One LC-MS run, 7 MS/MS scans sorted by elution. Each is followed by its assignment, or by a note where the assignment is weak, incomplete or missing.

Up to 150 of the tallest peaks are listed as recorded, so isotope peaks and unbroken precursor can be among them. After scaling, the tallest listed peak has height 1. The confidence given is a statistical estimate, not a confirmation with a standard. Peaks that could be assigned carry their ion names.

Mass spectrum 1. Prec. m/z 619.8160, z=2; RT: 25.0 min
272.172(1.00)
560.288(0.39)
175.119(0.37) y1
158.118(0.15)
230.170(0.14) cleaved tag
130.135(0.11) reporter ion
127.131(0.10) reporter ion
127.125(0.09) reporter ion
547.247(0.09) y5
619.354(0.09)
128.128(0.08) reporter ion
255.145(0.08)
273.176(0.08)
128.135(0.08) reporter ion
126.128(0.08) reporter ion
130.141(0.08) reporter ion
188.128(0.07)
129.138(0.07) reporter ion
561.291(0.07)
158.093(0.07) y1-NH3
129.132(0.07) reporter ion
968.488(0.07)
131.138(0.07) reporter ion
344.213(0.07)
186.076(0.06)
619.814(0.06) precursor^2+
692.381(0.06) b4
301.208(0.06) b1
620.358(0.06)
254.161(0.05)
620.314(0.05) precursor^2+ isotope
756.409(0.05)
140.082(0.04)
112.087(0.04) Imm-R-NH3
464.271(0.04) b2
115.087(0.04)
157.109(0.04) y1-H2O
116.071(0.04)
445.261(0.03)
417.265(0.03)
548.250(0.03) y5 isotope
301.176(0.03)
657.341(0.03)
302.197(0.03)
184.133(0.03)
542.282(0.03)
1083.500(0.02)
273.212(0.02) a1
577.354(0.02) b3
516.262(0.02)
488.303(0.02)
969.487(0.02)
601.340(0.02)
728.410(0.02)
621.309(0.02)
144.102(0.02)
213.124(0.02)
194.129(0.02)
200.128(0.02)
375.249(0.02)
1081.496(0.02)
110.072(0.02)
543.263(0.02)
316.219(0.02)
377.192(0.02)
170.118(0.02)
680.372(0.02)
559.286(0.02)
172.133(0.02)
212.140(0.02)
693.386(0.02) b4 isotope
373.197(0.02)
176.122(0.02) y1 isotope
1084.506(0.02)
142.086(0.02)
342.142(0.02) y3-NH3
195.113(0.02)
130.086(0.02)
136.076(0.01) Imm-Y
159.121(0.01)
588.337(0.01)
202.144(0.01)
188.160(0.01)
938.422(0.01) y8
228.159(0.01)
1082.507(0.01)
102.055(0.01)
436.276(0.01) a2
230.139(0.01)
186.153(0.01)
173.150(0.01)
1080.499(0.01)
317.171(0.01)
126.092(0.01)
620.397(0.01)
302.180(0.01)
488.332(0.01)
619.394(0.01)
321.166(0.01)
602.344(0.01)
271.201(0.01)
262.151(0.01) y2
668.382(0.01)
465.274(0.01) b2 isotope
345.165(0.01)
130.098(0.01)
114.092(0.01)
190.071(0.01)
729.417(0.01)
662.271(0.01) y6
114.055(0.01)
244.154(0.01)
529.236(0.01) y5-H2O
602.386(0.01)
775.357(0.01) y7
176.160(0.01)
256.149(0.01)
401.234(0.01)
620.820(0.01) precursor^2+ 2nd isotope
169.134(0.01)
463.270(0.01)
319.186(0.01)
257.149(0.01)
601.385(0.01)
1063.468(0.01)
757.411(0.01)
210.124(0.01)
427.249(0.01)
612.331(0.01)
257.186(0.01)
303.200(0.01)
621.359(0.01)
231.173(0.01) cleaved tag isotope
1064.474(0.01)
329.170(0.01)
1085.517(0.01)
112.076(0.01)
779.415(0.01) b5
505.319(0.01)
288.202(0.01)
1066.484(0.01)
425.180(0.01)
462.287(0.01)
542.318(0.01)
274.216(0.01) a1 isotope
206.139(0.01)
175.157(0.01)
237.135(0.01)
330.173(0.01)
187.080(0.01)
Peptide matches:
1. [+229.1629]-AYIDSTD[-18.0106]SR: 70%
2. [+229.1629]-AYIDSTDS[-18.0106]R: 15%
3. something unlisted: 15%
Source protein: Titin (Ttn, A2ASS6)

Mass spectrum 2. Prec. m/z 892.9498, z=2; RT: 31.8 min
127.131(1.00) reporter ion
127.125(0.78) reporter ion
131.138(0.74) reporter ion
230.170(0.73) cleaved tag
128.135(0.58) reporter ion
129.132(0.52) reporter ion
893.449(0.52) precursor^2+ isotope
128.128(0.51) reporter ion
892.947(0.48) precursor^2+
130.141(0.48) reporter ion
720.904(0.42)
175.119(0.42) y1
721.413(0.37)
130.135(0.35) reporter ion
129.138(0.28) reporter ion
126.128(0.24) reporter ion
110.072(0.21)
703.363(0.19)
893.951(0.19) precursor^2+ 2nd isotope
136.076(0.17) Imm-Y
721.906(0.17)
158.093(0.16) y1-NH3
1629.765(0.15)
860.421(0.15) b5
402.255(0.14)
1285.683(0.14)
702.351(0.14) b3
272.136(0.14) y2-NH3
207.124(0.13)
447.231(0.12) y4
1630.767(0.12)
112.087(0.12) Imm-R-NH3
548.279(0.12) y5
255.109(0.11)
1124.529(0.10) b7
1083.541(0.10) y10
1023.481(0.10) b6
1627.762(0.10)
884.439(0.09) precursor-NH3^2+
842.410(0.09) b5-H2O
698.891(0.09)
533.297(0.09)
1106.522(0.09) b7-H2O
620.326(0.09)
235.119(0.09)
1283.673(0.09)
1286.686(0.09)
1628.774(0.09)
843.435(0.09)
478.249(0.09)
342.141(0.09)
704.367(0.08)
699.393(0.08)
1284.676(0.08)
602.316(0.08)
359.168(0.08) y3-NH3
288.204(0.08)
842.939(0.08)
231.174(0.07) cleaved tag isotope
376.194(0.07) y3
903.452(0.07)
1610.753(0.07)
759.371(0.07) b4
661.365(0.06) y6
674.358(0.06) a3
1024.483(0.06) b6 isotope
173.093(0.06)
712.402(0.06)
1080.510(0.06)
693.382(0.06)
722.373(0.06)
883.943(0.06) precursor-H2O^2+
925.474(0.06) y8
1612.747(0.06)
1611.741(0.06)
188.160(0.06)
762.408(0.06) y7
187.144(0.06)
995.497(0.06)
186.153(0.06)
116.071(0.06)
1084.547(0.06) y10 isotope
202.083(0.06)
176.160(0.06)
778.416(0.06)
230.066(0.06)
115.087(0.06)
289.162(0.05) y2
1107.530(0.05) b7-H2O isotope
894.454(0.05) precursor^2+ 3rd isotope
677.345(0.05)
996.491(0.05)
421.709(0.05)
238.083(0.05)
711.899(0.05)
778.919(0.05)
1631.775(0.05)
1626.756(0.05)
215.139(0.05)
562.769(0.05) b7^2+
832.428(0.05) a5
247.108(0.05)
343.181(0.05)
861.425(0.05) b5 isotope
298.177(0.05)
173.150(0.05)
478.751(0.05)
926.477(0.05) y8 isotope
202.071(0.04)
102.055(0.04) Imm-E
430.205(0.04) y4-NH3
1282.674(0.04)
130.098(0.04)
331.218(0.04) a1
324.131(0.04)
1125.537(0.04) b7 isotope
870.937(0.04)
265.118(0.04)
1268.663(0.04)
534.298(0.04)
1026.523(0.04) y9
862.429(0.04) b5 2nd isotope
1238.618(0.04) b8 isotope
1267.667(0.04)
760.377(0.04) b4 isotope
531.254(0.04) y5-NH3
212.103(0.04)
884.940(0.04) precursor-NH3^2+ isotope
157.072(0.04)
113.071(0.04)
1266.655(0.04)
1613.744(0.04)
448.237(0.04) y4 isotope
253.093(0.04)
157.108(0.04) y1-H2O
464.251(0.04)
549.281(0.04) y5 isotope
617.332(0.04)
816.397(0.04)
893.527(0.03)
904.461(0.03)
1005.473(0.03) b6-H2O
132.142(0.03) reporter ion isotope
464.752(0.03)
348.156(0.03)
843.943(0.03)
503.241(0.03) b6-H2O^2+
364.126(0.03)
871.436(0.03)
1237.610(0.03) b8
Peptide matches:
1. [+229.1629]-EDK[+100.0160]GTYTITASNR: 90%
Modifications: a TMT 6/10/11-plex tag on the N-terminus and succinylation on K3 | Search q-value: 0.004 | Source protein: Titin (Ttn, A2ASS6)

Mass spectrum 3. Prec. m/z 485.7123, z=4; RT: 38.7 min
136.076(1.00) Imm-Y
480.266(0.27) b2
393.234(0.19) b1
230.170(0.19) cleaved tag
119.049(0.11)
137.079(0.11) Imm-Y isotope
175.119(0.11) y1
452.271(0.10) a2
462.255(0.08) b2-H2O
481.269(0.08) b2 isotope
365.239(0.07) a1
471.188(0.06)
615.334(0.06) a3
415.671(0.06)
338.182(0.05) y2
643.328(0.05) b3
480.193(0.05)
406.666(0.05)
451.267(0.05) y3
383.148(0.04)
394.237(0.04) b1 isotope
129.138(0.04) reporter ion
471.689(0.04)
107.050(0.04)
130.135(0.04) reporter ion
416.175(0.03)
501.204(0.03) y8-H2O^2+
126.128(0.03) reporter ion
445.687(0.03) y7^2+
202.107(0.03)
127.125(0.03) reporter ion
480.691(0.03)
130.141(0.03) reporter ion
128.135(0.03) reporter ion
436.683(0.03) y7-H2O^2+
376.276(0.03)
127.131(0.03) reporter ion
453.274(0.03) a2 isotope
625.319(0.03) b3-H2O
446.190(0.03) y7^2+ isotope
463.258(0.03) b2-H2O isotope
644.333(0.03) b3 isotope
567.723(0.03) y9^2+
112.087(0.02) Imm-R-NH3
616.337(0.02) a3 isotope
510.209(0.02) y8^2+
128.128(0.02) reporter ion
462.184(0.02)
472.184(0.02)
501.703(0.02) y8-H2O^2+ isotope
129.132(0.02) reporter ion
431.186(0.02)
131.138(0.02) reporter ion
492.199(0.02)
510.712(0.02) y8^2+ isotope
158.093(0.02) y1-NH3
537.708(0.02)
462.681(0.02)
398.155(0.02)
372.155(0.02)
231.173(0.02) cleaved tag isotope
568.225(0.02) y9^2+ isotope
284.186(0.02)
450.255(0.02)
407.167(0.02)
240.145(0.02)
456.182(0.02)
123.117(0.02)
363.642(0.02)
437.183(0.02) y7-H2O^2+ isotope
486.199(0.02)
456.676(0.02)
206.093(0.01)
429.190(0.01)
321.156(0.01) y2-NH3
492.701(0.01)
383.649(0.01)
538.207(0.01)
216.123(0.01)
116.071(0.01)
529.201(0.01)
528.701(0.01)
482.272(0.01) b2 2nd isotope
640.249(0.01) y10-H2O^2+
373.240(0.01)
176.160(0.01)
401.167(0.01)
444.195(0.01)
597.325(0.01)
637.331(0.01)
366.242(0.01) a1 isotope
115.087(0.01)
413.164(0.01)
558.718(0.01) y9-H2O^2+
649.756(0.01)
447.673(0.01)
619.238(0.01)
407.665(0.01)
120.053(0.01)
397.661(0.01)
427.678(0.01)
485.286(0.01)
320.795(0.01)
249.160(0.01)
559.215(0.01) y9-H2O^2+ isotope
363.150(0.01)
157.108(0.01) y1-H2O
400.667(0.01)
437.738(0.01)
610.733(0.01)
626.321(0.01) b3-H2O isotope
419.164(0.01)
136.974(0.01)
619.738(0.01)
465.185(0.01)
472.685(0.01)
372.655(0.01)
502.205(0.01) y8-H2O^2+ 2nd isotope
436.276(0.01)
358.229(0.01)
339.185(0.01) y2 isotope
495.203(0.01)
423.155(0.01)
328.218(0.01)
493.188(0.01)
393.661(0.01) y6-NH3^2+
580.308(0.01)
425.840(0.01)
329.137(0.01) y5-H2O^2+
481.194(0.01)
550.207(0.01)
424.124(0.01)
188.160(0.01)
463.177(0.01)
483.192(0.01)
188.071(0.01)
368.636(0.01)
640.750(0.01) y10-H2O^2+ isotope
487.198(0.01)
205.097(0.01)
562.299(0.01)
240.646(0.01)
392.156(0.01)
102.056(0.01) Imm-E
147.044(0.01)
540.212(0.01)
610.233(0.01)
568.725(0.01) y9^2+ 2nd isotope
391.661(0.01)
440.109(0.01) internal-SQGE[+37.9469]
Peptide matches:
1. [+229.1629]-YSYYDESQGEIYR, carrying a calcium ion in place of two protons (+37.947 Da) at an undetermined site: 90%
Source protein: Protein MEMO1 (Memo1, Q91VH6)

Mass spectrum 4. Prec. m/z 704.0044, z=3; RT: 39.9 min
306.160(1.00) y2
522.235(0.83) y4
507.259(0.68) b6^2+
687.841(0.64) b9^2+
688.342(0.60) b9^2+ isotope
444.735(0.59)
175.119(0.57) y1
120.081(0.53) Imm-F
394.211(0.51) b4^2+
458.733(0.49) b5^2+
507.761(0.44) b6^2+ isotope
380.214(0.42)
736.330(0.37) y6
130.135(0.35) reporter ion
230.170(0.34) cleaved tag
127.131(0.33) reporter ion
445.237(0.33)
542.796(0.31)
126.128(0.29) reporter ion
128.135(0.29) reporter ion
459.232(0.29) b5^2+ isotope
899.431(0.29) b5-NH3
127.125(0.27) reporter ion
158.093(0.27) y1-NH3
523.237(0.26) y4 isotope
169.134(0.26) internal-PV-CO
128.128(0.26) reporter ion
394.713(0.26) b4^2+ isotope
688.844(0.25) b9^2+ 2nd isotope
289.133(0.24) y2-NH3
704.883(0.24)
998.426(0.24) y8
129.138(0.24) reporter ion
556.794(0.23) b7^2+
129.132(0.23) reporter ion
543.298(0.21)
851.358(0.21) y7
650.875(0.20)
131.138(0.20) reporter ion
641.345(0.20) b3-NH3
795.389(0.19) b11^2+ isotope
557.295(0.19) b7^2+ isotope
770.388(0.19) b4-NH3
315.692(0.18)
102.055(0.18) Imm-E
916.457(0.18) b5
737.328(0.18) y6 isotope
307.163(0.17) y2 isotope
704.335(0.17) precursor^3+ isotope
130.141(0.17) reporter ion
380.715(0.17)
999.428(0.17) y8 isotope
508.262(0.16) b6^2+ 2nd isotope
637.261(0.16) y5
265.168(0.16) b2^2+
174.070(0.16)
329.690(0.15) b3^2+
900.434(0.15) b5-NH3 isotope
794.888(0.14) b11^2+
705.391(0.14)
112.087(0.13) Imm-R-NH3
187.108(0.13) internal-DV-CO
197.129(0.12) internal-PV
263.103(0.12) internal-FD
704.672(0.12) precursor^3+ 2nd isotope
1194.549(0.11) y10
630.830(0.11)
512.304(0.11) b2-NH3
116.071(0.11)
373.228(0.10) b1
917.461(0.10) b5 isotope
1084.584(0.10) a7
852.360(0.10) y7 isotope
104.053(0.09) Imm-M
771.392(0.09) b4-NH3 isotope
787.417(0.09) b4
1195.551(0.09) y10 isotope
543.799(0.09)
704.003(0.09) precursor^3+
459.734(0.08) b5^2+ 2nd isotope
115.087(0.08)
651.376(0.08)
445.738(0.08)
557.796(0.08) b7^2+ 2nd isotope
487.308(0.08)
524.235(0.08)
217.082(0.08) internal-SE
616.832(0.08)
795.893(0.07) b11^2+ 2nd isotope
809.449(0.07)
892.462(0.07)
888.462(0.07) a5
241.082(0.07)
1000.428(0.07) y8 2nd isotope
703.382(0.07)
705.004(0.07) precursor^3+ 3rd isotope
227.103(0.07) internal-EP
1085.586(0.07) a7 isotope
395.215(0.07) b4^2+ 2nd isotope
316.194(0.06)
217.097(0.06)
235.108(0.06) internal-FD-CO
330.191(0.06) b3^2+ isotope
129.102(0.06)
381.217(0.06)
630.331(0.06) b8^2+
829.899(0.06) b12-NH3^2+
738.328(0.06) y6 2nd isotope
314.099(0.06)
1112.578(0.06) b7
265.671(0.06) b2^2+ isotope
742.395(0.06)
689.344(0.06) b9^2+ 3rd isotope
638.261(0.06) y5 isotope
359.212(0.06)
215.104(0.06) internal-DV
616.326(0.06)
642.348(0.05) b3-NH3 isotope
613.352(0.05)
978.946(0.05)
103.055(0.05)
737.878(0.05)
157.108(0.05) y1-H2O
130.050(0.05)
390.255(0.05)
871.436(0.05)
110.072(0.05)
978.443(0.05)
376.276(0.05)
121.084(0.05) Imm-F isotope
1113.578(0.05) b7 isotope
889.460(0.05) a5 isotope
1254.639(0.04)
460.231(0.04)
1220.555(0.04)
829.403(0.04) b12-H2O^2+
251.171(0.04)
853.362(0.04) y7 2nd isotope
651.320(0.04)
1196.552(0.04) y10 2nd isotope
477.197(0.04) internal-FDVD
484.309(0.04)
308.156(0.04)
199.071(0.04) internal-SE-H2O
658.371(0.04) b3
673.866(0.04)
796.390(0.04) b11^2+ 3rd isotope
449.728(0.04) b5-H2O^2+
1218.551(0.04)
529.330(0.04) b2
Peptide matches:
1. [+229.1629]-E[+14.0157]REEEPVFDVDSEMR: 85%
2. something unlisted: 15%
Modifications: a TMT 6/10/11-plex tag on the N-terminus and methylation on E1 | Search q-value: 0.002 | Source protein: Titin (Ttn, A2ASS6)

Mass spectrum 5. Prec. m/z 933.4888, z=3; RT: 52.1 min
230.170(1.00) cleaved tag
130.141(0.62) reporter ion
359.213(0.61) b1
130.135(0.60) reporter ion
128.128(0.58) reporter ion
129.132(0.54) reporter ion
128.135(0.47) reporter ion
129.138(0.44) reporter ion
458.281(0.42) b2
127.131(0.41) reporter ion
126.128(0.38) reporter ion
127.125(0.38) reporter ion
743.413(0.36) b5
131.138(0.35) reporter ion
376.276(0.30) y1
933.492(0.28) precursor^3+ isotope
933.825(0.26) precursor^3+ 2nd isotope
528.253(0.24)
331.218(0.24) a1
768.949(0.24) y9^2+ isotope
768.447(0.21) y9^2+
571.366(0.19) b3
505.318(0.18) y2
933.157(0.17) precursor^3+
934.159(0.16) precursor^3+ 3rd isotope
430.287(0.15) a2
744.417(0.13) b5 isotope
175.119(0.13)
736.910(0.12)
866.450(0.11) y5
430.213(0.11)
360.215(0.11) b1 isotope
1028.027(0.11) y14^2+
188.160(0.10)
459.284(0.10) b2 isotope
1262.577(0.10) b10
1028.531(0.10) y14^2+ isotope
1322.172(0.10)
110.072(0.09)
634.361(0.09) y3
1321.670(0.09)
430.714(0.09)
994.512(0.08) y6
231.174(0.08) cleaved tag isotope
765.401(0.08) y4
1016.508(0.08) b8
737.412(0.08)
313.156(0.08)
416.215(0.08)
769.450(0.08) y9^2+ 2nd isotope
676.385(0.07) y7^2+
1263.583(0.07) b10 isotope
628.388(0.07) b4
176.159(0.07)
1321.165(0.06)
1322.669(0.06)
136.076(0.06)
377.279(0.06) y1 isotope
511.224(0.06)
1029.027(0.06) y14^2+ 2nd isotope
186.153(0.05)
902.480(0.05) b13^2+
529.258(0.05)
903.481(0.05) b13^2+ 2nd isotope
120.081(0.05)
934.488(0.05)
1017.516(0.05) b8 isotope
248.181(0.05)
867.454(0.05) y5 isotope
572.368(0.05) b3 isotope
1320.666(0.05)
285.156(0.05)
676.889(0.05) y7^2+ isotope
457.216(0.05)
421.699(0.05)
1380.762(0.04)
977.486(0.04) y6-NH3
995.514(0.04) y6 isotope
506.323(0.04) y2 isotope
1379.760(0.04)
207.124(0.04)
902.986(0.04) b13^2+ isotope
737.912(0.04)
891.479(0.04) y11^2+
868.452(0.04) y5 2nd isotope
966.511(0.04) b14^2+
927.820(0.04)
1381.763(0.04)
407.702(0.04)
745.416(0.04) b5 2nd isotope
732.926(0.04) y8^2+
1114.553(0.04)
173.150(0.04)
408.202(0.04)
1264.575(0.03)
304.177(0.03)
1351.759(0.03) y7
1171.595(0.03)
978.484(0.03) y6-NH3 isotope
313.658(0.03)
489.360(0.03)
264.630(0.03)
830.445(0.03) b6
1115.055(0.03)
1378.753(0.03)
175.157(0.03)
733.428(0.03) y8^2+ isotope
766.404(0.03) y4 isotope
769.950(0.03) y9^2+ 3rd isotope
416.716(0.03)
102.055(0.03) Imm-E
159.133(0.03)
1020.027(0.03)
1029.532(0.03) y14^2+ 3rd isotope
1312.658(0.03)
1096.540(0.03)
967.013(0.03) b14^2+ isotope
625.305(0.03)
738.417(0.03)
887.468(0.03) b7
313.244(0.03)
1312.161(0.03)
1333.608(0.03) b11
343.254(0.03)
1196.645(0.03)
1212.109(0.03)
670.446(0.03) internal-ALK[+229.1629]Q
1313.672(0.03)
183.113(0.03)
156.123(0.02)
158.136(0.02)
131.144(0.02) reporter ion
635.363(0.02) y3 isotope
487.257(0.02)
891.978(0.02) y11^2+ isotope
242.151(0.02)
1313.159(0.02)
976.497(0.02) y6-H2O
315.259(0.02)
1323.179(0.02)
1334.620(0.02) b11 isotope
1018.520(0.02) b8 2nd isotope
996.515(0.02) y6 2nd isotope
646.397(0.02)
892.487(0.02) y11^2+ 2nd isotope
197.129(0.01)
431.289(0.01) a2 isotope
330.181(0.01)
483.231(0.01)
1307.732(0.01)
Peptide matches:
1. [+229.1629]-EVLGDSGEMDALK[+229.1629]QTMEEK[+229.1629] at M+1: 99%
Modifications: a TMT 6/10/11-plex tag on the N-terminus, a TMT 6/10/11-plex tag on K13 and a TMT 6/10/11-plex tag on K19 | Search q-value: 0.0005 | Source protein: Sodium channel protein type 4 subunit alpha (Scn4a, Q9ER60)

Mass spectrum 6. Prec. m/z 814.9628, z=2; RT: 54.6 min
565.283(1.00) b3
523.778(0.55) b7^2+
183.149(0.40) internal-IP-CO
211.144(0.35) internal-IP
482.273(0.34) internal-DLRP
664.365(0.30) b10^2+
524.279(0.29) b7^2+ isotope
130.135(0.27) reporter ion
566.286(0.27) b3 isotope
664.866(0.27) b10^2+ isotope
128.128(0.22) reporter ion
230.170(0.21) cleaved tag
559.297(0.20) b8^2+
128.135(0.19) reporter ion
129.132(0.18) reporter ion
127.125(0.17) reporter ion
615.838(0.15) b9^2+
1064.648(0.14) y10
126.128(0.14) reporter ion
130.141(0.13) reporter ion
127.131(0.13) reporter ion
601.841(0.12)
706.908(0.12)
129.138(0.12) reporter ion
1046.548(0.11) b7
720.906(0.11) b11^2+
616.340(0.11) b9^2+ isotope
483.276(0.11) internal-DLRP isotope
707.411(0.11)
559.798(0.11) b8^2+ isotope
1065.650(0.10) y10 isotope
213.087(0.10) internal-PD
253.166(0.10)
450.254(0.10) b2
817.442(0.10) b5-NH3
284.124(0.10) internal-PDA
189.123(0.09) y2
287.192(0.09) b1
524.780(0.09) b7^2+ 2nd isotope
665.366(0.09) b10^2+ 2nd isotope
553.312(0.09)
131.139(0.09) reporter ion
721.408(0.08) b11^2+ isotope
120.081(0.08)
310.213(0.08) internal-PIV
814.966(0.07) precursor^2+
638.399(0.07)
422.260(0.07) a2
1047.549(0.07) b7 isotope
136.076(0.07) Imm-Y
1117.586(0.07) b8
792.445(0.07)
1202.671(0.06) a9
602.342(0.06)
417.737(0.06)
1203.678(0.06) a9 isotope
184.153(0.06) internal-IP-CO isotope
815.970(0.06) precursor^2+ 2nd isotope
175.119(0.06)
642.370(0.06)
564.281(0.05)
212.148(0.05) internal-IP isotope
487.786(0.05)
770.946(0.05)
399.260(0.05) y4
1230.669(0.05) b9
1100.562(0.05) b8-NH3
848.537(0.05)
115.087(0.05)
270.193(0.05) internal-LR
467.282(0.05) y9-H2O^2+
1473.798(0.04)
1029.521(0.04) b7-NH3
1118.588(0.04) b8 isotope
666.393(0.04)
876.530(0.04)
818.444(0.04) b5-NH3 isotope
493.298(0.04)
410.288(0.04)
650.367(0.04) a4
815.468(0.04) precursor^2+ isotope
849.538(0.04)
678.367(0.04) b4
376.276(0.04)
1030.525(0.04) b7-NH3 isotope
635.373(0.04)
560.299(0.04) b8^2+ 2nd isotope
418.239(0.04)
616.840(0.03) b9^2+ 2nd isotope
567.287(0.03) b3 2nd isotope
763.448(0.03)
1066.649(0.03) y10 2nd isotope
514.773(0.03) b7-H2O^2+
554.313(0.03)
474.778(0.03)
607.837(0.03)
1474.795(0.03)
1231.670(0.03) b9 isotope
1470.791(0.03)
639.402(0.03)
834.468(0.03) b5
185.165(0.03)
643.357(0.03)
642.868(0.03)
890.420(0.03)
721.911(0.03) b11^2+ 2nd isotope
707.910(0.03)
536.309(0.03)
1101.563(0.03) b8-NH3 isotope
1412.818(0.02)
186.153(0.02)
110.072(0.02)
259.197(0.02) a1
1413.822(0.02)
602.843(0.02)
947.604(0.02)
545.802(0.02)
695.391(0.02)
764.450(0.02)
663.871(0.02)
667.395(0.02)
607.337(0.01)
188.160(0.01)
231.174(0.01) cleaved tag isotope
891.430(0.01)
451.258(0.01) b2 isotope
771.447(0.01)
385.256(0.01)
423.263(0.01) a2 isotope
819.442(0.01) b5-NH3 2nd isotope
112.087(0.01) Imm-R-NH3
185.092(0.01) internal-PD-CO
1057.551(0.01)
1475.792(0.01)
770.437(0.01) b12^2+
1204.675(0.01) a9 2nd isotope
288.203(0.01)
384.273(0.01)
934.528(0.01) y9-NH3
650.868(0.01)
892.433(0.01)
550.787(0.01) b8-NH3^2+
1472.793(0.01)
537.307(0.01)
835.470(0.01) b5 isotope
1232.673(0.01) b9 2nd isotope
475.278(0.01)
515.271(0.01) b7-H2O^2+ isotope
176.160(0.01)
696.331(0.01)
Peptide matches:
1. [+229.1629]-GYDLRPDAIPIVA: 99%
Modifications: a TMT 6/10/11-plex tag on the N-terminus | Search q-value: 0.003 | Source protein: Nebulin (Neb, A0A571BF58)

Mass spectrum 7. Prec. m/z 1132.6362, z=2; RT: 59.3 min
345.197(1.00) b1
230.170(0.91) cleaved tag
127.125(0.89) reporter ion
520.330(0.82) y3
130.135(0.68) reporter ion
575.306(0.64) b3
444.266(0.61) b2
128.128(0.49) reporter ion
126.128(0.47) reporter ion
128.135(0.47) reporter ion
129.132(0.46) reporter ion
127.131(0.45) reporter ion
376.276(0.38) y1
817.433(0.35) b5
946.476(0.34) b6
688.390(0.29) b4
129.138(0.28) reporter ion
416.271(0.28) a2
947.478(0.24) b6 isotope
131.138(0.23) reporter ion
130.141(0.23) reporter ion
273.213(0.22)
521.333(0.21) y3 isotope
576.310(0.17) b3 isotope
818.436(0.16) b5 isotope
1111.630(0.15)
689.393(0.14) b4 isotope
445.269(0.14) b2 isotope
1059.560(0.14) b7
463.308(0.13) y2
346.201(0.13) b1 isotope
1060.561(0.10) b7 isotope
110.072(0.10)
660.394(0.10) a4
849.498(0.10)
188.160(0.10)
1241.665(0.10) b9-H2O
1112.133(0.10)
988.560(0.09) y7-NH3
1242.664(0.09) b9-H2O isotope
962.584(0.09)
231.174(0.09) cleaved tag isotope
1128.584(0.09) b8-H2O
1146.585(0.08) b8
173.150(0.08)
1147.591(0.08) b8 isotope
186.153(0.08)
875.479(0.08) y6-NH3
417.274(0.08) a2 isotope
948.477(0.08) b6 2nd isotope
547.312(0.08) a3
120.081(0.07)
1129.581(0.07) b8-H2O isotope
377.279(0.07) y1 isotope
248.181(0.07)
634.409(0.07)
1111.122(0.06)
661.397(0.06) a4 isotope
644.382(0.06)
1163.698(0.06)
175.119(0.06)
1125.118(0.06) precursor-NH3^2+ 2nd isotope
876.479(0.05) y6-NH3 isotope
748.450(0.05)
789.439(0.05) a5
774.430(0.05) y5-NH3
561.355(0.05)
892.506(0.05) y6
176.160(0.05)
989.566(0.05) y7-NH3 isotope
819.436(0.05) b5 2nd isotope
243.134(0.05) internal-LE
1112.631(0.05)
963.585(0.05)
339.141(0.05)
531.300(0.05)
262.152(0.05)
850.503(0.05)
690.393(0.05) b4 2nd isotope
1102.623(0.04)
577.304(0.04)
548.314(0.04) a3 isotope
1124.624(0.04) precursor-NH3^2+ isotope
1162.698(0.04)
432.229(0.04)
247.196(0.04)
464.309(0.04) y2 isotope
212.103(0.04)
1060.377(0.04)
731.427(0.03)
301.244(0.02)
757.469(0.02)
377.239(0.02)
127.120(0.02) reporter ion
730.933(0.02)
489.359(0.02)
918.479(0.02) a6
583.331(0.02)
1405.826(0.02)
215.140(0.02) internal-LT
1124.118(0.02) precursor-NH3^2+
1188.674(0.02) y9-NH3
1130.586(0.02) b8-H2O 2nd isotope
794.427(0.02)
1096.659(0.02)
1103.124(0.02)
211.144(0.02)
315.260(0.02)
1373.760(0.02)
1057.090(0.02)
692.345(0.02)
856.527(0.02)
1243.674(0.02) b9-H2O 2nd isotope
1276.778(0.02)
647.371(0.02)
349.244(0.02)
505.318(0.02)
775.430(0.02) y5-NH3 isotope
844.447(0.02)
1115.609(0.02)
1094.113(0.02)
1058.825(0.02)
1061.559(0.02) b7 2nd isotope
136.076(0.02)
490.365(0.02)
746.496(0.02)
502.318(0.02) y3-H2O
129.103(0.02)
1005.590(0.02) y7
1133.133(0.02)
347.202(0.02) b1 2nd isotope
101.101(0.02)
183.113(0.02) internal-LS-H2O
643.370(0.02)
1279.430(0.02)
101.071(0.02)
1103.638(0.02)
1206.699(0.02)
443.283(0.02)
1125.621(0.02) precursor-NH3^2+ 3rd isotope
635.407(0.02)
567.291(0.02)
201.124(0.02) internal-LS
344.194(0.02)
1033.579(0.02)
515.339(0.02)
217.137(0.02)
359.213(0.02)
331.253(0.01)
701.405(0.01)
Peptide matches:
1. [+229.1629]-DVMLEELSLLTN[+0.9840]RGSK[+229.1629]: 90%
Modifications: a TMT 6/10/11-plex tag on the N-terminus, deamidation on N12 and a TMT 6/10/11-plex tag on K16 | Source protein: Myozenin-1 (Myoz1, Q9JK37)

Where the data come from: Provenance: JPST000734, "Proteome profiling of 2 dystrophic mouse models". The sample was prepared from Mus musculus. Sample conditions: strain: C57BL/6 background; material: tibialis anterior muscle; health: mixed: healthy and Duchenne muscular dystrophy models; time: 80 weeks of age; multiplexed genotypes: wild type, mdx, mdx52 (3 mice each); fraction: IEF fraction 22. Proteins were digested with trypsin. The fragmentation method was HCD, and the measurements were made on Q Exactive.